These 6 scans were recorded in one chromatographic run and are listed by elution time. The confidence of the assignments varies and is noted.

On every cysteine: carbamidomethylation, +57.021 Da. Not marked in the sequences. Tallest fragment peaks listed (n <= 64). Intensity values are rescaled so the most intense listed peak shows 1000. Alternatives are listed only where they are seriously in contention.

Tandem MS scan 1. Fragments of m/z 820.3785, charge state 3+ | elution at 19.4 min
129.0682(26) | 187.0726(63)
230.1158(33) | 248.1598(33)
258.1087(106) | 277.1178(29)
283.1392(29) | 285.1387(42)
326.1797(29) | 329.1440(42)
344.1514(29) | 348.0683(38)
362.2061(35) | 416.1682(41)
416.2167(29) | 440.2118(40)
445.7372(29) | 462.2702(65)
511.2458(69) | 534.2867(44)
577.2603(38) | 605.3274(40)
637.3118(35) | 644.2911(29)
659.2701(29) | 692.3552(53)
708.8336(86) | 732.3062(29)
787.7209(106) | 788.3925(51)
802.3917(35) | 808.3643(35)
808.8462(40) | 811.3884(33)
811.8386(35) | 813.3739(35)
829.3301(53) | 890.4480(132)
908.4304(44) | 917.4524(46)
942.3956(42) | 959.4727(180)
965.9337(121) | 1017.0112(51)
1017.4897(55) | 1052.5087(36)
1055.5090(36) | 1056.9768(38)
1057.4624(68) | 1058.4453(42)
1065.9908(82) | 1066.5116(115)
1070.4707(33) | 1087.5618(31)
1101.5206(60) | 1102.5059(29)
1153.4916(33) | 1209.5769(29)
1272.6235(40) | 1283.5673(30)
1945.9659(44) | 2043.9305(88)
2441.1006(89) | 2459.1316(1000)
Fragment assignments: 248.1598 y2; 362.2061 y3; 534.2867 y5; 605.3274 y6; 692.3552 y7; 890.4480 y9; 445.7372 y9^2; 1057.4624 y10; 808.3643 y15^2; 908.4304 y17^2; 965.9337 y18^2; 2043.9305 y19; 1065.9908 y20^2; 1101.5206 y21^2; 129.0682 b2; 258.1087 b3; 329.1440 b4; 644.2911 b7; 416.2167 y4-17; 959.4727 y10-98; 1087.5618 y11-98; 1945.9659 y19-98; 1017.0112 y20-98^2; 1056.9768 y20-18^2; 1052.5087 y21-98^2; 511.2458 b6-18; 1070.4707 b11-18; 230.1158 a3; 787.7209 prec-98^3; 2459.1316 prec; 187.0726 int. GE
First choice: AGEASLDSLDEVSKS[+79.9663]PTSATANTK
Conf.: 0.98
Competing matches: nothing close
Intensity explained: 66% | Order not fixed by the main ion series: A1-G2, S8-L9, D10-K14, P16-T17, T20-A21, T23-K24

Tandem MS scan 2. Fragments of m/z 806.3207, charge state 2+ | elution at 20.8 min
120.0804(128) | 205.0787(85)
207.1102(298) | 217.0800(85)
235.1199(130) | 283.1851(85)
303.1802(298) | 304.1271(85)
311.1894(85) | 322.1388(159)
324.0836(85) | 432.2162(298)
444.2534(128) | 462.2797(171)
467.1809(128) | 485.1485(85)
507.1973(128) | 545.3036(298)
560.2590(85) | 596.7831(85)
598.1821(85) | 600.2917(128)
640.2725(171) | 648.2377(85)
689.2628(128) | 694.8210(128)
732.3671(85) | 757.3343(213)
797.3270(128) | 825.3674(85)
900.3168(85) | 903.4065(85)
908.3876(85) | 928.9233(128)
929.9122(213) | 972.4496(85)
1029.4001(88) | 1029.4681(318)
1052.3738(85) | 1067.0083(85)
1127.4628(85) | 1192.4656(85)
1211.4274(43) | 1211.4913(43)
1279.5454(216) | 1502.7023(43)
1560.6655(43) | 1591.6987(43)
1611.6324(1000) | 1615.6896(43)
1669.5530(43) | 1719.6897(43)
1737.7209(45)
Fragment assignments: 303.1802 y3; 432.2162 y4; 545.3036 y5; 903.4065 y8; 689.2628 y12^2; 322.1388 b3; 972.4496 y9-98; 1029.4681 y10-98; 1279.5454 y12-98; 640.2725 y12-98^2; 304.1271 b3-18; 467.1809 b4-18; 1211.4913 b11-98; 207.1102 a2; 757.3343 prec-98^2; 797.3270 prec-18^2; 1611.6324 prec; 120.0804 imm(F)
First choice: SFSYGS[+79.9663]DNELEAGR
Conf.: 0.98
Competing matches: nothing close
Intensity explained: 57% | Order not fixed by the main ion series: S1-F2, Y4-S6, D7-E9, A12-R14

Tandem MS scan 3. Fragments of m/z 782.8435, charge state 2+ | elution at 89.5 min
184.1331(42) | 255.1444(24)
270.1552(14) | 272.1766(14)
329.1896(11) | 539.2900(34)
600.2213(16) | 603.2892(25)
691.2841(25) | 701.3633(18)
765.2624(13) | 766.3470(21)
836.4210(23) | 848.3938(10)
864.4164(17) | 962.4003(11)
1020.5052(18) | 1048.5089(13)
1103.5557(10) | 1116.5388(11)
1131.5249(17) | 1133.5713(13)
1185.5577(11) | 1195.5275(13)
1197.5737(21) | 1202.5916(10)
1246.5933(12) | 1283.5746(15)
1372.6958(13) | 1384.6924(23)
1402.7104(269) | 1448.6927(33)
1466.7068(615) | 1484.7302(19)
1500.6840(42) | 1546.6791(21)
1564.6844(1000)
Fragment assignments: 272.1766 y2; 603.2892 y5; 766.3470 y6; 1197.5737 y10; 962.4003 b8; 255.1444 y2-17; 1133.5713 y10-64; 701.3633 b7-98; 864.4164 b8-98; 1048.5089 b10-98; 1195.5275 b11-98; 1564.6844 prec
First choice: S[+79.9663]LSSSTRYPSM[+15.9949]PR
Conf.: 0.65
Competing matches: SLS[+79.9663]SSTRYPSM[+15.9949]PR (confidence 0.20); another sequence or form (confidence 0.15)

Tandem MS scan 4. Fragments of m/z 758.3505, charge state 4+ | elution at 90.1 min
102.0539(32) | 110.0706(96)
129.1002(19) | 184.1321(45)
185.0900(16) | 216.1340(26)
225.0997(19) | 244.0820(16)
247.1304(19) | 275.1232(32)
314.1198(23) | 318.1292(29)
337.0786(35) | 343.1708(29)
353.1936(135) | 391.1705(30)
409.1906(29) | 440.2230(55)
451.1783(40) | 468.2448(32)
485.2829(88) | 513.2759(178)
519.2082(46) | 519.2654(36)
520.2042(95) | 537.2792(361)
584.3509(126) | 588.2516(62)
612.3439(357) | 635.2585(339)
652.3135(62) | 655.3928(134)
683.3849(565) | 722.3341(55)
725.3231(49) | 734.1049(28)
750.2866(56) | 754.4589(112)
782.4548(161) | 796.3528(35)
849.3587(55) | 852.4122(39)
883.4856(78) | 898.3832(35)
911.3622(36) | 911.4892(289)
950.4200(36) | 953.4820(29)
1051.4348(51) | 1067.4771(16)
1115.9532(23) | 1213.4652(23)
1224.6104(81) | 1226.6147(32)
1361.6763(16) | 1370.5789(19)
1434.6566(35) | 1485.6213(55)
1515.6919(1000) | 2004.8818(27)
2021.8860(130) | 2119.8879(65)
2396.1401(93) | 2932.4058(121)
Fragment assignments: 451.1783 y3; 635.2585 y5; 318.1292 y5^2; 750.2866 y6; 849.3587 y7; 1051.4348 y9; 2119.8879 y19; 343.1708 b3; 513.2759 b5; 612.3439 b6; 683.3849 b7; 782.4548 b8; 911.4892 b9; 1224.6104 b12; 1361.6763 b13; 2396.1401 b23; 216.1340 y2-98; 353.1936 y3-98; 440.2230 y4-98; 537.2792 y5-98; 652.3135 y6-98; 852.4122 y8-98; 953.4820 y9-98; 1434.6566 y14-98; 2021.8860 y19-98; 1115.9532 y20-18^2; 485.2829 a5; 584.3509 a6; 655.3928 a7; 754.4589 a8; 1515.6919 prec^2; 185.0900 int. PS; 225.0997 int. SH; 247.1304 int. HH-28; 275.1232 int. HH; 588.2516 int. PTDHH; 102.0539 imm(E); 110.0706 imm(H)
First choice: RGEGLVAVEPTDHHHADGTTTVDPSHS[+79.9663]K
Conf.: 0.90
Competing matches: RGEGLVAVEPTDHHHADGTTTVDPS[+79.9663]HSK (confidence 0.10)
Intensity explained: 83% | Order not fixed by the main ion series: R1-E3, G4-L5, P10-D12, H14-T19, P24-S25, H26-K28

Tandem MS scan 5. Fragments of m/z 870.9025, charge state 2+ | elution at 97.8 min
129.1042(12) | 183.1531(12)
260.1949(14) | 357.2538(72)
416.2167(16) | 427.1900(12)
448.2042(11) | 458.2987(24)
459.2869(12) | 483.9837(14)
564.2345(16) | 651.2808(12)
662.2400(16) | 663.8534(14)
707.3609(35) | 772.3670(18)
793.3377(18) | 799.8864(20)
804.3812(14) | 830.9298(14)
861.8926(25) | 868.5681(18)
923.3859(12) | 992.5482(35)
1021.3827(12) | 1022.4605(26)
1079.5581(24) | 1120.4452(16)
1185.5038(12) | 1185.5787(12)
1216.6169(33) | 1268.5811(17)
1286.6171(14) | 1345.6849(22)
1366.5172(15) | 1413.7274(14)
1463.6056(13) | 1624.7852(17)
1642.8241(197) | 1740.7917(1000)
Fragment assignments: 260.1949 y2; 357.2538 y3; 458.2987 y4; 992.5482 y9; 1079.5581 y10; 1216.6169 y11; 662.2400 b6; 1021.3827 b10; 1120.4452 b11; 129.1042 y1-18; 663.8534 y13-18^2; 1413.7274 y14-98; 707.3609 y14-98^2; 427.1900 b5-98; 651.2808 b7-98; 923.3859 b10-98; 1022.4605 b11-98; 1366.5172 b13-18; 1463.6056 b14-18; 861.8926 prec-18^2; 1740.7917 prec
First choice: TQS[+79.9663]GAHSSNAVYTPLK
Conf.: 0.90
Competing matches: T[+79.9663]QSGAHSSNAVYTPLK (confidence 0.05)
Intensity explained: 75% | Order not fixed by the main ion series: T1-A5, S8-A10, L15-K16

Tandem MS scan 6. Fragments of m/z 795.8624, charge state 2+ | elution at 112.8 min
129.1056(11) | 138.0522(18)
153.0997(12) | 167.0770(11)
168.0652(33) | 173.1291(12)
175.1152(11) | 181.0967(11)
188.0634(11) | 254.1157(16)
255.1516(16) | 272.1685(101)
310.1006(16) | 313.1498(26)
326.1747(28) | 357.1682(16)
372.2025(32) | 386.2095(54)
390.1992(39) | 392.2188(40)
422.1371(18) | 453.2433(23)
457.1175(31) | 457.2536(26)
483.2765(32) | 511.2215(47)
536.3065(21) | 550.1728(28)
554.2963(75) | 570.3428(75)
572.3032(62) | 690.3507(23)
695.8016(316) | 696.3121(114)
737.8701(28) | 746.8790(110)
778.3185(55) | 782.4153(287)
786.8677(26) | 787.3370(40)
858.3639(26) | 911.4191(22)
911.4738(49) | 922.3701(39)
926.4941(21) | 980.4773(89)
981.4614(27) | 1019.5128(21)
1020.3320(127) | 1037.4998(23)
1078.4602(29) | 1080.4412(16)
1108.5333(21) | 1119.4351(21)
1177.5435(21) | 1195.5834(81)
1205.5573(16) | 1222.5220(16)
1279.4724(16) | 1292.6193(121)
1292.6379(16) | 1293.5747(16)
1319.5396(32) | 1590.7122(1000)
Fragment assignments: 272.1685 y2; 386.2095 y3; 457.2536 y4; 570.3428 y5; 782.4153 y7; 911.4738 y8; 1078.4602 y9; 695.8016 y12^2; 1319.5396 b12; 980.4773 y9-98; 1108.5333 y10-98; 1195.5834 y11-98; 1292.6193 y12-98; 173.1291 a2; 746.8790 prec-98^2; 786.8677 prec-18^2; 787.3370 prec-17^2; 1590.7122 prec; 313.1498 int. PSQ
First choice: LSPSQS[+79.9663]EPDLANPR
Conf.: 0.95
Competing matches: nothing close
Intensity explained: 65% | Order not fixed by the main ion series: L1-S2, P3-Q5, P8-D9, P13-R14

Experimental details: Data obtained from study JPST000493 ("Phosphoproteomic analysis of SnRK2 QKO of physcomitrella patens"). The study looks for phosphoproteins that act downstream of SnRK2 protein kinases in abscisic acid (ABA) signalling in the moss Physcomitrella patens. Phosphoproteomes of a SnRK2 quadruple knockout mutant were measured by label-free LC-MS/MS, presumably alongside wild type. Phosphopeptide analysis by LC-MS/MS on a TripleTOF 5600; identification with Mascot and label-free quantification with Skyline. Conditions of this sample: organism: Physcomitrella patens. Peptides were generated by digestion with trypsin. Run on TripleTOF 5600.